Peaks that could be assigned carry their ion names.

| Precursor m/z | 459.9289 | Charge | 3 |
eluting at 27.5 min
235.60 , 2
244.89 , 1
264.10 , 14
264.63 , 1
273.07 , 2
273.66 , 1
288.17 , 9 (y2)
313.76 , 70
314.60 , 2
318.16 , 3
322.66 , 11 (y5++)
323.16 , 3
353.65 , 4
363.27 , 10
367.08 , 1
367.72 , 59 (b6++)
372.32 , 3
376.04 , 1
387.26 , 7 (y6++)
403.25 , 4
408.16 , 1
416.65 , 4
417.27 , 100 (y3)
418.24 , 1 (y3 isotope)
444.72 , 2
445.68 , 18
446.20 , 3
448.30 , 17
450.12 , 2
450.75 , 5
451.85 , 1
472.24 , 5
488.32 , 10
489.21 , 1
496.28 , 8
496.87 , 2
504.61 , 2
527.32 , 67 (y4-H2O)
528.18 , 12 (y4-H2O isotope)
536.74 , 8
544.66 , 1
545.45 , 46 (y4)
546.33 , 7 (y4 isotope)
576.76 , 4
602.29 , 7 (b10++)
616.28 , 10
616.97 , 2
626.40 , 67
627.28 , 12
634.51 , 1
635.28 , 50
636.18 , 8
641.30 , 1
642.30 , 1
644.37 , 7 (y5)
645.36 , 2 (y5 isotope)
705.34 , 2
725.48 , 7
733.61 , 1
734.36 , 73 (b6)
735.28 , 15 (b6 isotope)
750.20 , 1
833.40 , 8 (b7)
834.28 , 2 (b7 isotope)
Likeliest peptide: YITNLEVKELR (confidence 50%); alternatively YLTNLEVKELR (confidence 50%)
Mass alone cannot separate the I and L versions.
Observed mass: 1376.765 Da

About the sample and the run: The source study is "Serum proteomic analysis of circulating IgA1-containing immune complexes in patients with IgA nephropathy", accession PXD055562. The sample was obtained from Homo sapiens. Peptides were produced with trypsin as the protease. MS used: LTQ Orbitrap Velos. Fragment tolerance: 0.5 m/z.